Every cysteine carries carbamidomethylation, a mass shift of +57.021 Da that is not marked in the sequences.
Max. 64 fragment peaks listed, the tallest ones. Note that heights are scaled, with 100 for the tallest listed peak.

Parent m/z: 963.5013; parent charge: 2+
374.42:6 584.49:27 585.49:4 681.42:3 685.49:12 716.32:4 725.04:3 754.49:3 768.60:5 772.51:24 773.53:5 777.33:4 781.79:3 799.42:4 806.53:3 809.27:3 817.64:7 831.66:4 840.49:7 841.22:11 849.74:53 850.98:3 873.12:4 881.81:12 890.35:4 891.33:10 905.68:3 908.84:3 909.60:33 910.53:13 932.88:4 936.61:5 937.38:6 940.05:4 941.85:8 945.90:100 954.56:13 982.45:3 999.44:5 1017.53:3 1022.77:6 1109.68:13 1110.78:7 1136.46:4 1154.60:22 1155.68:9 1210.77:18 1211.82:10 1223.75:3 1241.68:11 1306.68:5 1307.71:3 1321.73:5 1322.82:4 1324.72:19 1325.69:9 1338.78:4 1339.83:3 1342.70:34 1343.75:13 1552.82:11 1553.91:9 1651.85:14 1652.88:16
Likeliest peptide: VESGSQQTSIHSTPIVQK (firm)
PTMs: none; Theoretical neutral mass: 1924.9854 Da; Precursor mass error: +1.4 ppm; Intensity explained: 65%; Backbone bonds with an ion: 12 of 17; Order not fixed by the main ion series: V1-E2, S3-G4, S5-Q6, P14-I15, Q17-K18
Interpreted peaks: 374.42 y3 | 584.49 y5 | 685.49 y6 | 772.51 y7 | 909.60 y8 | 1022.77 y9 | 1109.68 y10 | 1210.77 y11 | 1338.78 y12 | 1553.91 y14 | 849.74 y16(2+) | 716.32 b7 | 1017.53 b10 | 1154.60 b11 | 1241.68 b12 | 1342.70 b13 | 1552.82 b15 | 1651.85 b16 | 754.49 y7-H2O | 1321.73 y12-NH3 | 840.49 y16-H2O(2+) | 799.42 b8-H2O | 999.44 b10-H2O | 1223.75 b12-H2O | 1324.72 b13-H2O | 954.56 parent-H2O(2+) | 585.49 y5 isotope | 773.53 y7 isotope | 910.53 y8 isotope | 1110.78 y10 isotope | 1155.68 b11 isotope | 1211.82 y11 isotope | 1322.82 y12-NH3 isotope | 1339.83 y12 isotope | 1343.75 b13 isotope | 1652.88 b16 isotope

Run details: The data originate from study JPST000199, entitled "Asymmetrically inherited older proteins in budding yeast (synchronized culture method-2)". Taxon: Saccharomyces cerevisiae. Sample details: run type: fraction series; material: daughter cells; time: one synchronized cell cycle from virgin G1 cells; fraction: 16. Enzyme used for proteolysis: trypsin. Instrument = LTQ Orbitrap. Fragment masses are of low resolution, good to about 0.5 m/z.